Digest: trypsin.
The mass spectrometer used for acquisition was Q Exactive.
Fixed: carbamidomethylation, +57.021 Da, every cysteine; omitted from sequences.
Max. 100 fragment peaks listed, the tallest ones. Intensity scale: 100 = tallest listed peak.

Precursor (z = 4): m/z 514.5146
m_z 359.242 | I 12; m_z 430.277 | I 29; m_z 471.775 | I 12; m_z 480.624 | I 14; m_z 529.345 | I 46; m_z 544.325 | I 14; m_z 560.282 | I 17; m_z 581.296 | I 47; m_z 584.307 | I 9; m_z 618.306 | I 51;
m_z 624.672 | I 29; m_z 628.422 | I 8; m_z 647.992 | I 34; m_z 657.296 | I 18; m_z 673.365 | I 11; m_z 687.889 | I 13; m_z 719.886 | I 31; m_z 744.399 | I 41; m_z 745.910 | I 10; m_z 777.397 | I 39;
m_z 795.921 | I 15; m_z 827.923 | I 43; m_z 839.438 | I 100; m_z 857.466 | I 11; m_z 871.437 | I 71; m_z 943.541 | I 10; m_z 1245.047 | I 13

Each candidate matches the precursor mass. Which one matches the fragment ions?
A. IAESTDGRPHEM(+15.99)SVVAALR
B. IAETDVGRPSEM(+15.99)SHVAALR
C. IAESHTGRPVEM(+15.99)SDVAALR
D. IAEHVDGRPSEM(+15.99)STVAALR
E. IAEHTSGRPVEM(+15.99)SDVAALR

A fits best.

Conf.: 99%
Explained peaks: 839.438: y16-CH4SO 2+, 871.437: y16 2+, 581.296: y16 3+, 529.345: y5, 827.923: y15 2+, 777.397: y14 2+, 647.992: y18 3+, 719.886: y13 2+, 430.277: y4, 795.921: y15-CH4SO 2+, 687.889: y13-CH4SO 2+, 359.242: y3, 628.422: y6